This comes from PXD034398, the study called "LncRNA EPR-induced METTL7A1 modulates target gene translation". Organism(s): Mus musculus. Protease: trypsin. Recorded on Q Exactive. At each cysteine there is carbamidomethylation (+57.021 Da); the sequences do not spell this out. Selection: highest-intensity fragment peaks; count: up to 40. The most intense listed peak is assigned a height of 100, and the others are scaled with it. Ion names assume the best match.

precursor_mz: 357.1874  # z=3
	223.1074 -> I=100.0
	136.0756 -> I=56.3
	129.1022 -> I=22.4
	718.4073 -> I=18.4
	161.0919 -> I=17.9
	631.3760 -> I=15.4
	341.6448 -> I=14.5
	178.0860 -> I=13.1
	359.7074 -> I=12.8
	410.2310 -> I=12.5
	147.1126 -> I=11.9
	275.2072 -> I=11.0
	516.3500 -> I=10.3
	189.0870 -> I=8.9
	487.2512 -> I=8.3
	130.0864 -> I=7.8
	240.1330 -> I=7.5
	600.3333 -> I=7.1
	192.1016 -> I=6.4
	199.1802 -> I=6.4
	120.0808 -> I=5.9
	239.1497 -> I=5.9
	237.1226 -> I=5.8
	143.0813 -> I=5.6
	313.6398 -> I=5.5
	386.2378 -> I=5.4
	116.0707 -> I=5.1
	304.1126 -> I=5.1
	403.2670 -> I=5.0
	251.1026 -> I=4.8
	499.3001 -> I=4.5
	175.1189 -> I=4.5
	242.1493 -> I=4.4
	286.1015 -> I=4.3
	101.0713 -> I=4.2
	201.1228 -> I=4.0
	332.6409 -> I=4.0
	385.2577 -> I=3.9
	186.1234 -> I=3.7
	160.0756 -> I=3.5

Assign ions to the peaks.
101.0713 [Imm-Q], 129.1022 [y1-H2O+], 130.0864 [y1-NH3+], 136.0756 [Imm-Y], 147.1126 [y1+], 161.0919 [int TS-CO], 189.0870 [int TS], 223.1074 [a2+], 242.1493 [int LQ], 251.1026 [b2+], 275.2072 [y2+], 286.1015 [int TSD-H2O], 304.1126 [int TSD], 359.7074 [y6++], 385.2577 [y3-H2O+], 386.2378 [y3-NH3+], 403.2670 [y3+], 410.2310 [y7++], 516.3500 [y4+], 631.3760 [y5+], 718.4073 [y6+]

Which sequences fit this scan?
SYTSDLQKK (confidence 99%)